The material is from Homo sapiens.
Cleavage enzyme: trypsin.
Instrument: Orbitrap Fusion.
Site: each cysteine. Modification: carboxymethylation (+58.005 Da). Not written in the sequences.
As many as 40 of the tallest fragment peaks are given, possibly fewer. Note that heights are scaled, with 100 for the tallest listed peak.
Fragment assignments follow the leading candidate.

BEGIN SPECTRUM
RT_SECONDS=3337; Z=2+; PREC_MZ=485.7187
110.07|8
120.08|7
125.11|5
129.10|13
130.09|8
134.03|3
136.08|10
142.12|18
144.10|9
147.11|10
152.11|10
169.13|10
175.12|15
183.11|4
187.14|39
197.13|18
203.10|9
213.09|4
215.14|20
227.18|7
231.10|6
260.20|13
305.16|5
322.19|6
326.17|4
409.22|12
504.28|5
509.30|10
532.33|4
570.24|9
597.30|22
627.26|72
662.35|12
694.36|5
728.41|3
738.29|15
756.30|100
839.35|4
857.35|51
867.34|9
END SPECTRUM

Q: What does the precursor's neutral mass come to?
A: Computed: 969.423 Da. Method: (m/z − 1.00728) × 2.

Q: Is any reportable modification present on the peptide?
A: No modifications to list.

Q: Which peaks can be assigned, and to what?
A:
m/z 175.12: y_1 +R
m/z 322.19: y_2 +F
m/z 409.22: y_3 +S
m/z 570.24: y_4 +C
m/z 627.26: y_5 +G
m/z 756.30: y_6 +E
m/z 857.35: y_7 +T
m/z 215.14: b_2 +LT
m/z 305.16: y_2-NH3
m/z 738.29: y_6-H2O
m/z 839.35: y_7-H2O
m/z 197.13: b_2-H2O
m/z 326.17: b_3-H2O
m/z 187.14: a_2
m/z 203.10: int(TE-CO)
m/z 213.09: int(TE-H2O)
m/z 231.10: int(TE)
m/z 120.08: immonium F

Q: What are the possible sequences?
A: LTEGCSFR
Conf.: 99%

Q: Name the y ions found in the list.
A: y1, y2, y3, y4, y5, y6 and y7.

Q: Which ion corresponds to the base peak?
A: You are looking at y_6 at m/z 756.30, which corresponds to the last 6 residues (EGCSFR), charge 1+.

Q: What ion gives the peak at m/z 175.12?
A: The annotation at m/z 175.12 is y_1, which stands for the last residue (R), charge 1+.

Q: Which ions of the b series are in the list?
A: b2.